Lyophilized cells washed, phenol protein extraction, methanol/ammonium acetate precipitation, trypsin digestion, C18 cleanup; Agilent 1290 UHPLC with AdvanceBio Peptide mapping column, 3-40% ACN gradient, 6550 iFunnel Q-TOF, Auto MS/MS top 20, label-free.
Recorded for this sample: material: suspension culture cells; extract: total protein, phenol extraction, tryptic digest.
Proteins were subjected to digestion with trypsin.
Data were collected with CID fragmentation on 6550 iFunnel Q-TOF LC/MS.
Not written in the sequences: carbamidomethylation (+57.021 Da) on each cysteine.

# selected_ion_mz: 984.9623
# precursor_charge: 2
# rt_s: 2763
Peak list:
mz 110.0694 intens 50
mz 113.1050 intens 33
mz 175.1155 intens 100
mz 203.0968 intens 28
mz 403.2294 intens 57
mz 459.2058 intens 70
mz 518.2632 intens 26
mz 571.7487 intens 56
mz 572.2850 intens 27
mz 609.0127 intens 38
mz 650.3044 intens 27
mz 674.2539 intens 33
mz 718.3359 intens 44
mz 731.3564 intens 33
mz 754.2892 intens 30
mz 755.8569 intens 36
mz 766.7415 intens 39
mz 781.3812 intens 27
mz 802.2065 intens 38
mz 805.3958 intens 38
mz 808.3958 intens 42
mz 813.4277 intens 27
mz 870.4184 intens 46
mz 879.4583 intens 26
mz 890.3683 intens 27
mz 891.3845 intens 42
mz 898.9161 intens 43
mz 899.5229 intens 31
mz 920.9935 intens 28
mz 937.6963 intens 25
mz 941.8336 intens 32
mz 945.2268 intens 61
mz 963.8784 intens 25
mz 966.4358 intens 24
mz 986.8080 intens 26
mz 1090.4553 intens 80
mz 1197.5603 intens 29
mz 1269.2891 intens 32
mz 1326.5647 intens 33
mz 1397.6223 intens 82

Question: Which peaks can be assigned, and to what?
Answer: 175.1155 is y(1)+; 403.2294 is y(3)+; 518.2632 is y(4)+; 718.3359 is y(6)+; 890.3683 is y(8)+; 1090.4553 is y(10)+; 1397.6223 is y(13)+; 755.8569 is y(14)++; 805.3958 is y(15)++; 459.2058 is b(4)+; 572.2850 is b(5)+; 879.4583 is b(8)+; 110.0694 is Imm-H

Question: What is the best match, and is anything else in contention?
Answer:
1. TEEVIAHVAEGDAEDIN(+0.98)R, 0.98

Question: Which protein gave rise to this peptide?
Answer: aldehyde dehydrogenase (NAD(+)) (L484_014994, W9RMT5, Morus notabilis), residues 90 to 107.

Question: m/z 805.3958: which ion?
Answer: Peak m/z 805.3958 -> y(15)++: the last 15 residues (VIAHVAEGDAEDINR), charge 2+.